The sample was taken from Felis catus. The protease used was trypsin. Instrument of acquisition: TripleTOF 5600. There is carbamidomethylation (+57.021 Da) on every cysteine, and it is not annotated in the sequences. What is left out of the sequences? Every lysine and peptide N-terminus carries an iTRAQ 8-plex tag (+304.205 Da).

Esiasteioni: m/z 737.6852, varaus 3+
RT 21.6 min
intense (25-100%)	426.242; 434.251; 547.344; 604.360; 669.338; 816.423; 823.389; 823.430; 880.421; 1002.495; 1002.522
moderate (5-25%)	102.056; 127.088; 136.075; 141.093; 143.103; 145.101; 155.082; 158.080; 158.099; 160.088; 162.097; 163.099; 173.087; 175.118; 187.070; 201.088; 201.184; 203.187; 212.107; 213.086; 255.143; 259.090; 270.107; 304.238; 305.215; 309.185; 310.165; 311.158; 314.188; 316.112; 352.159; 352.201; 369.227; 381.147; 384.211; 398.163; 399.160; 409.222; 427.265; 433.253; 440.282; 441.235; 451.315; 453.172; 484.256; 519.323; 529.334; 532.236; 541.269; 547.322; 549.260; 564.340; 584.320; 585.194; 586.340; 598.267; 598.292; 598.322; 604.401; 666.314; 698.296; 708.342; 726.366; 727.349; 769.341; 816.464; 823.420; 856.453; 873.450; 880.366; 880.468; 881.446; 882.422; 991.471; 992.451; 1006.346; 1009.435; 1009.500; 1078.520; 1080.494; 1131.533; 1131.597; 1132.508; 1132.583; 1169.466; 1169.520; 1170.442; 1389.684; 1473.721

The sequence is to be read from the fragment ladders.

The neutral mass of the precursor (m/z 737.6852, 3+) is 2210.034 Da.

y ions read from the C-terminal end; the starting point is water plus a proton (19.018):
y1 175.118: +156.100 = R
y3 369.227: +194.109 = perhaps P + P
y4 426.242: +57.015 = G
y5 541.269: +115.027 = D
y6 598.292: +57.023 = G
y7 669.338: +71.046 = A
y8 726.366: +57.028 = G
y9 823.420: +97.054 = P
Last y ion to whole peptide (MH+): 1387.62 = a stretch of undetermined residues

The b ladder begins at 1.007 (a proton) and is read from the N-terminus:
b1 434.251: +433.244 = E with the terminal +304.21
b2 547.344: +113.093 = L/I
b3 604.360: +57.016 = G
b5 816.423: +212.063 = possibly D + P (order not shown)
b6 873.450: +57.027 = G
b7 1002.495: +129.045 = E
b8 1131.533: +129.038 = E

From b 1131.533, y 823.420 and the neutral mass: 257.10 = possibly C(+57.02) + P, or E + Q (order not shown)

Together the steps give ELG[gap 212.063]GEE[gap 257.10]PGAGDG[gap 194.109]R, with each open stretch written as its mass. L = Leu or Ile.

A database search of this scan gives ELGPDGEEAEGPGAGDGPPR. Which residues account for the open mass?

PD accounts for the 212.063 gap (calc. 212.080).
AEG accounts for the 257.10 gap (calc. 257.101).
PP accounts for the 194.109 gap (calc. 194.106).
Its calculated mass is 2210.039 Da, and the precursor gives 2210.034.

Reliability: confident, 99%
Labelled peaks: 426.24 is y4, 434.25 is b1, 880.42 is y10, 816.42 is b5, 604.36 is b3, 547.34 is b2, 1002.50 is b7, 669.34 is y7, 155.08 is int. GP, 598.29 is y6, 255.14 is y2-NH3, 823.42 is y9, 1131.53 is b8, 873.45 is b6, 726.37 is y8, 187.07 is int. GE, 175.12 is y1, 409.22 is y4-NH3, 541.27 is y5, 586.34 is b3-H2O, 529.33 is b2-H2O, 270.11 is int. GPD, 213.09 is int. PD, 991.47 is y11-H2O, 1080.49 is y12, 398.16 is int. PGAGD, 708.34 is y8-H2O, 259.09 is int. EE, 316.11 is int. GEE, 352.20 is y3-NH3, 992.45 is y11-NH3, 369.23 is y3, 532.24 is y12-NH3^2, 698.30 is y15^2